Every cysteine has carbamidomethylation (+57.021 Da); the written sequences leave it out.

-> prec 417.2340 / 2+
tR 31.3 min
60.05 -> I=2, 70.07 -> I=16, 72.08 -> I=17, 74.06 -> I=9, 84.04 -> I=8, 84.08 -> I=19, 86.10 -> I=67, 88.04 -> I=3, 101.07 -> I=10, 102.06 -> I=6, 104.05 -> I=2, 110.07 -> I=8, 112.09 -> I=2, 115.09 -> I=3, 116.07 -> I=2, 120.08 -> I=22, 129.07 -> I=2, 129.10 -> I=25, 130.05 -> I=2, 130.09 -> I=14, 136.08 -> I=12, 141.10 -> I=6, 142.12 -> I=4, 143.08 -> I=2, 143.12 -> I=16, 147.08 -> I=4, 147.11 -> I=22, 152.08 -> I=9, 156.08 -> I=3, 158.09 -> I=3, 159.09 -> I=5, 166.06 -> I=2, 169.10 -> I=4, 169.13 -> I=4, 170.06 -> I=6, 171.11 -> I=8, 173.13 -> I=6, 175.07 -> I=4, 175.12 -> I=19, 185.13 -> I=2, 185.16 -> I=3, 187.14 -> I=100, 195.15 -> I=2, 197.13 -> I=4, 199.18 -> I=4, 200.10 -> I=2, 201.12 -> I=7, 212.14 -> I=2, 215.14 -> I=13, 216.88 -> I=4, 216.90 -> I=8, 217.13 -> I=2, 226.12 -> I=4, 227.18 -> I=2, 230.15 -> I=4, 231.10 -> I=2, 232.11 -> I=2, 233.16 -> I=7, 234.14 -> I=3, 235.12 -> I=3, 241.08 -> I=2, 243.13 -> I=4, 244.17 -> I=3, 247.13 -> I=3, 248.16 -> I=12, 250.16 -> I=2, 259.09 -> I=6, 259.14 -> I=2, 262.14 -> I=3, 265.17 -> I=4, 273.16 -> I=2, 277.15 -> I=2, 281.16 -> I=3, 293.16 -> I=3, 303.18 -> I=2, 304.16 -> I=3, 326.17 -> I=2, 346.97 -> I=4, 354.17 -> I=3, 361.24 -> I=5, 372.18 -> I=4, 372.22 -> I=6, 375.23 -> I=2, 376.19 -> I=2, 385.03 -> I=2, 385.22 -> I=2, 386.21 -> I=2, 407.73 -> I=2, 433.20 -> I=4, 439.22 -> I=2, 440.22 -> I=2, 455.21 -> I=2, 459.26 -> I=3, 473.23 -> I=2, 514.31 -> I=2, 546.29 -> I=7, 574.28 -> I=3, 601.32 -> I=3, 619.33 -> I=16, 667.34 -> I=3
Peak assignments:
147.11	y1
248.16	y2
361.24	y3
619.33	y5
215.14	b2
473.23	b4
129.10	y1-H2O
130.09	y1-NH3
230.15	y2-H2O
601.32	y5-H2O
197.13	b2-H2O
326.17	b3-H2O
74.06	a1
187.14	a2
354.17	internal IEE-H2O
372.18	internal IEE
84.04	E-H2O immonium
84.08	K-NH3 immonium
86.10	L/I immonium
102.06	E immonium
Peptide matches:
1. TIEELTK (prob. 0.98)
Mods: none | Elemental formula: C36H64N8O14 | Cleavages seen: 4 of 6 | From protein: Optineurin (Optn, Q8K3K8) | Protein's organism: Mus musculus

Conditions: Biological source: Mus musculus. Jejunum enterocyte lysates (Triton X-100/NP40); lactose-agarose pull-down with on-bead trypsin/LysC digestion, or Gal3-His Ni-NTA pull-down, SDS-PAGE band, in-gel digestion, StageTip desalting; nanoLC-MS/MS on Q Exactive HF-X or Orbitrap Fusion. Conditions of this sample: strain: C57BL/6; material: jejunum enterocytes. Cleavage enzyme: trypsin. Fragmentation was done with HCD.